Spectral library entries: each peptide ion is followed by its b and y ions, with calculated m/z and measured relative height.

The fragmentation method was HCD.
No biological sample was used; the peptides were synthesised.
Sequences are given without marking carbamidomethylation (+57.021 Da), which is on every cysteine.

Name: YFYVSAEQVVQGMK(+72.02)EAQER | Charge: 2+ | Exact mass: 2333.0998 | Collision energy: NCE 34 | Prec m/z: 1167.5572
[175.119,252] "y1", [304.162,116] "y2", [311.139,1000] "b2", [432.220,105] "y3", [474.202,412] "b3",
[503.257,343] "y4", [573.271,65] "b4", [632.300,215] "y5", [660.303,35] "b5", [832.416,216] "y6",
[860.383,58] "b7", [963.456,143] "y7", [988.441,41] "b8", [1020.478,779] "y8", [1087.510,62] "b9",
[1148.536,585] "y9", [1247.605,885] "y10", [1346.673,568] "y11", [1474.732,288] "y12", [1603.774,271] "y13",
[1674.812,229] "y14", [1761.844,407] "y15", [1860.912,76] "y16"

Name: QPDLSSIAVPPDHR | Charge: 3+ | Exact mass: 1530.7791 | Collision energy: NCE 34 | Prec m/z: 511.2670
[175.119,370] "y1", [226.119,26] "b2", [262.632,84] "y4^2", [311.159,546] "y5^2", [312.178,957] "y2",
[427.205,89] "y3", [524.258,328] "y4", [621.310,1000] "y5", [628.294,100] "b6", [720.379,69] "y6",
[741.378,53] "b7", [791.416,86] "y7", [812.415,55] "b8"

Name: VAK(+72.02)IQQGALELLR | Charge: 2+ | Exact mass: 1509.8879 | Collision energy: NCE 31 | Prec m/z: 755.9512
[171.113,73] "b2", [175.119,171] "y1", [288.203,90] "y2", [371.229,1000] "b3", [401.287,103] "y3",
[450.269,4] "y8^2", [484.313,103] "b4", [514.298,10] "y9^2", [530.330,116] "y4", [570.840,8] "y10^2",
[612.372,37] "b5", [643.414,91] "y5", [670.898,34] "y11^2", [714.451,47] "y6", [740.430,34] "b6",
[771.472,374] "y7", [797.452,7] "b7", [868.489,7] "b8", [899.531,346] "y8", [1027.589,676] "y9",
[1140.674,325] "y10", [1336.783,6] "b12", [1340.790,55] "y11"

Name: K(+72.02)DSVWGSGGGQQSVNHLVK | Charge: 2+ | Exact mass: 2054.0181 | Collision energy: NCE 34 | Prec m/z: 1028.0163
[147.113,151] "y1", [246.181,127] "y2", [316.150,704] "b2", [359.265,104] "y3", [403.182,941] "b3",
[496.324,137] "y4", [502.251,197] "b4", [610.367,261] "y5", [684.355,68] "y14^2", [709.436,104] "y6",
[777.395,119] "y15^2", [796.468,177] "y7", [924.526,126] "y8", [1166.628,127] "y11", [1223.649,338] "y12",
[1310.681,231] "y13", [1367.703,1000] "y14", [1553.782,667] "y15"

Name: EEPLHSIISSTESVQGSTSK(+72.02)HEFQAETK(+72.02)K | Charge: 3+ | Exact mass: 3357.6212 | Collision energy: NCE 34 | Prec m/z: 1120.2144
[147.113,341] "y1", [259.092,492] "b2", [347.229,936] "y2", [356.145,296] "b3", [448.277,818] "y3",
[577.319,392] "y4", [606.288,630] "b5", [648.356,648] "y5", [693.320,486] "b6", [789.394,308] "y12^2",
[919.488,365] "b8", [923.483,523] "y7", [1018.500,266] "y17^2", [1052.526,724] "y8", [1177.061,443] "y20^2",
[1189.585,1000] "y9", [1220.577,416] "y21^2", [1277.119,480] "y22^2", [1377.177,608] "y24^2", [1389.701,361] "y10",
[1721.834,404] "y14"

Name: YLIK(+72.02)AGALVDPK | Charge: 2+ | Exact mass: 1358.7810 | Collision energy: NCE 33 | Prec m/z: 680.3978
[147.113,189] "y1", [244.166,1000] "y2", [277.155,643] "b2", [359.193,136] "y3", [390.239,60] "b3",
[458.261,52] "y4", [485.782,66] "y9^2", [571.345,55] "y5", [590.355,35] "b4", [642.382,30] "y6",
[699.404,314] "y7", [770.441,535] "y8", [789.451,59] "b7", [902.535,35] "b8", [970.557,382] "y9",
[1083.641,239] "y10"

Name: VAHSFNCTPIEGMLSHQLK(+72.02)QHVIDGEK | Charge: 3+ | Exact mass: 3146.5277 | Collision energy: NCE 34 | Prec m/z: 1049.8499
[147.113,343] "y1", [171.113,59] "b2", [308.172,1000] "b3", [333.177,587] "y3", [395.204,267] "b4",
[448.204,409] "y4", [561.288,413] "y5", [656.315,90] "b6", [660.356,197] "y6", [752.399,93] "y12^2",
[795.915,125] "y13^2", [797.415,301] "y7", [852.457,77] "y14^2", [925.474,155] "y8", [1116.078,218] "y19^2",
[1125.590,200] "y9", [1238.674,281] "y10", [1366.733,113] "y11", [1503.791,150] "y12", [1590.823,167] "y13"

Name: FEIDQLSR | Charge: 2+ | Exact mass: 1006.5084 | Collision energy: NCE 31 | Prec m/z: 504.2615
[175.119,251] "y1", [262.151,175] "y2", [277.118,661] "b2", [366.206,23] "y6^2", [375.235,96] "y3",
[390.202,16] "b3", [430.727,78] "y7^2", [503.294,397] "y4", [618.321,482] "y5", [633.288,12] "b5",
[731.405,1000] "y6", [833.404,5] "b7", [860.447,242] "y7"

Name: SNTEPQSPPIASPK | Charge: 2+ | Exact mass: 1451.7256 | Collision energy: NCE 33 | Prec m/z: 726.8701
[147.113,86] "y1", [202.082,323] "b2", [244.166,133] "y2", [303.130,203] "b3", [331.198,85] "y3",
[355.216,23] "y7^2", [402.235,65] "y4", [432.173,48] "b4", [511.287,266] "y10^2", [612.372,48] "y6",
[709.424,551] "y7", [744.316,14] "b7", [796.456,378] "y8", [924.515,54] "y9", [1021.568,1000] "y10",
[1150.610,41] "y11", [1251.658,22] "y12"

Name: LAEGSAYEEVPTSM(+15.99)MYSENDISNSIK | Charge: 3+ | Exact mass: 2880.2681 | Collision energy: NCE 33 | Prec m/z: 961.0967
[147.113,256] "y1", [185.128,115] "b2", [260.197,102] "y2", [314.171,77] "b3", [347.229,939] "y3",
[371.193,55] "b4", [458.225,105] "b5", [461.272,156] "y4", [529.262,144] "b6", [548.304,496] "y5",
[661.388,200] "y6", [692.325,85] "b7", [776.415,130] "y7", [821.368,92] "b8", [890.458,377] "y8",
[916.906,209] "y16^2", [950.410,235] "b9", [1019.500,263] "y9", [1049.479,372] "b10", [1106.532,1000] "y10",
[1269.596,563] "y11", [1400.636,294] "y12"

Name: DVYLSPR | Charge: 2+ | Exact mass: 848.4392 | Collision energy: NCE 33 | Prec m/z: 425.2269
[175.119,187] "y1", [215.103,143] "b2", [272.172,111] "y2", [318.179,4] "y5^2", [359.204,409] "y3",
[378.166,22] "b3", [472.288,487] "y4", [635.351,1000] "y5", [734.420,2] "y6"